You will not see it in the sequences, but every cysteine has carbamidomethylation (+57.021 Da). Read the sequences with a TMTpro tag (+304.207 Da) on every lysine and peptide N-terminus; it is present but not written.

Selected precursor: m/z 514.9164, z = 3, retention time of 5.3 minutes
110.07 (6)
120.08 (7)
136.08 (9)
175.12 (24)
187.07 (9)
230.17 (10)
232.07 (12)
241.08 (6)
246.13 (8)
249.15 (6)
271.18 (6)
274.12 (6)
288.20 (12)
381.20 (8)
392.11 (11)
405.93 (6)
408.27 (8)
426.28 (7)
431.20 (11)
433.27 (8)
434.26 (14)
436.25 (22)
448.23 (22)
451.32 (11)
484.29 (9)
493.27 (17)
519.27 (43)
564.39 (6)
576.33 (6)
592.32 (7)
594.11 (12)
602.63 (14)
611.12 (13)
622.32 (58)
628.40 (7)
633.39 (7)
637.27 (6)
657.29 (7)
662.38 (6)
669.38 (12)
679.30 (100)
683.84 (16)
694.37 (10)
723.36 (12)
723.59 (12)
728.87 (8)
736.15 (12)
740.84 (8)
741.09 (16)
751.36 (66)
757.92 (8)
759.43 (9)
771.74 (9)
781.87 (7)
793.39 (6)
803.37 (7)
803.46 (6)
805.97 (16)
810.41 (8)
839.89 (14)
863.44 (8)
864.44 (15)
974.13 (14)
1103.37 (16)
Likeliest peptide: MGEEICACIR [0.99]
Chemical formula: C56[13C]7H108N16[15N]2O20S3; Precursor error: -3.3 ppm; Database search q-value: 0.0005; Protein: Medium-chain acyl-CoA ligase ACSF2, mitochondrial (ACSF2, Q96CM8); Location: 548-557; Order taken from the database: none
Ion assignments:
679.30 → y5
751.36 → b4
622.32 → b3
519.27 → y4
175.12 → y1
436.25 → b1
448.23 → y3
493.27 → b2
864.44 → b5
288.20 → y2
723.36 → a4
232.07 → int. CA
392.11 → int. CAC
431.20 → y3-NH3
187.07 → int. GE
408.27 → a1
246.13 → int. IC-CO
271.18 → y2-NH3
274.12 → int. IC

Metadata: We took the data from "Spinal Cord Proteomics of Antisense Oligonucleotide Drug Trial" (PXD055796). The sample originates from Homo sapiens. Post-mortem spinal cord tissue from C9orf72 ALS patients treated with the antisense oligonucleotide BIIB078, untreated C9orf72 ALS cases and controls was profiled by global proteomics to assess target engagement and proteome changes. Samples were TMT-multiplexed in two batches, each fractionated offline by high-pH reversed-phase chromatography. Proteins were proteolysed with trypsin. Fragmentation by HCD; spectra measured on Orbitrap Astral.